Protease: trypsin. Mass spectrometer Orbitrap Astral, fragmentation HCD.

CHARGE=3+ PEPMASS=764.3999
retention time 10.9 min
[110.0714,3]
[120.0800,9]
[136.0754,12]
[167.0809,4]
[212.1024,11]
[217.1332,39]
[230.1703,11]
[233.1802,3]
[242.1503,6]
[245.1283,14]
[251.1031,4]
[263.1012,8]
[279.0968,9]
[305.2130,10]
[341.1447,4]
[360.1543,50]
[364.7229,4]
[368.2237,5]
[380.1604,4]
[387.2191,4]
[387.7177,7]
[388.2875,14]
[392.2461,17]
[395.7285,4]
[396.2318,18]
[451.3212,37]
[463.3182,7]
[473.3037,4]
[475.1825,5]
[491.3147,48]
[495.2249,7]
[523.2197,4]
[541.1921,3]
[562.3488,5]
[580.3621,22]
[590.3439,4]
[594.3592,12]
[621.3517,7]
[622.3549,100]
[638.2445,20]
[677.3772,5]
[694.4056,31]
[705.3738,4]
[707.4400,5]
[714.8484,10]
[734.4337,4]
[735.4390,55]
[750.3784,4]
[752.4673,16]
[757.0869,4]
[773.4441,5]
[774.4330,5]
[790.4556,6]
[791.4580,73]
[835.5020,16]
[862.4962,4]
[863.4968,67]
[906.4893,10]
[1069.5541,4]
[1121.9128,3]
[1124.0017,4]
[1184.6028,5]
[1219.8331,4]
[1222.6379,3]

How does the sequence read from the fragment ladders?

The neutral mass calculated from the precursor m/z 764.3999 and charge 3+ is 2290.178 Da.

Take water plus a proton (19.018) as the start and read the y series from the C-terminus:
y1 451.3212: +432.3034 = K(+304.21)
y2 580.3621: +129.0409 = E
y3 694.4056: +114.0435 = N
y4 791.4580: +97.0524 = P
y5 906.4893: +115.0313 = D
y6 1069.5541: +163.0648 = Y
Intact peptide (MH+) less the final y ion: 1221.63 = a gap (residues unknown)

Reading from the N-terminal end, the b series starts at a proton (1.007):
b1 392.2461: +391.2388 = S with the terminal +304.21
b2 491.3147: +99.0686 = V
b3 622.3549: +131.0402 = M
b4 735.4390: +113.0841 = L/I
b5 863.4968: +128.0578 = Q
b 1222.6379: +359.1411 = a gap (residues unknown)

These steps get as far as (+304.21)-SVMLQ<359.1411>YDPNEK(+304.21), leaving the gaps open. L stands for leucine or isoleucine, which have the same mass.

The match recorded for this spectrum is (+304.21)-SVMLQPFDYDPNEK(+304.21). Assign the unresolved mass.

Gap 359.1411 -> PFD (359.148)
The peptide's calculated mass is 2290.180 Da.

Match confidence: high, 99%
Annotation: 120.0800 imm(F), 136.0754 imm(Y), 212.1024 internal-PN, 217.1332 internal-PF-CO, 242.1503 internal-LQ, 245.1283 internal-PF, 251.1031 internal-DY-CO, 263.1012 internal-FD, 279.0968 internal-DY, 305.2130 tag ion, 341.1447 internal-PNE, 360.1543 internal-PFD, 387.7177 y4-NH3^2, 392.2461 b1, 396.2318 y4^2, 451.3212 y1, 463.3182 a2, 473.3037 b2-H2O, 491.3147 b2, 523.2197 internal-PFDY, 541.1921 internal-FDYD, 562.3488 y2-H2O, 580.3621 y2, 594.3592 a3, 622.3549 b3, 638.2445 internal-PFDYD, 677.3772 y3-NH3, 694.4056 y3, 707.4400 a4, 714.8484 y9^2, 735.4390 b4, 773.4441 y4-H2O, 774.4330 y4-NH3, 791.4580 y4, 835.5020 a5, 863.4968 b5, 906.4893 y5, 1069.5541 y6, 1222.6379 b8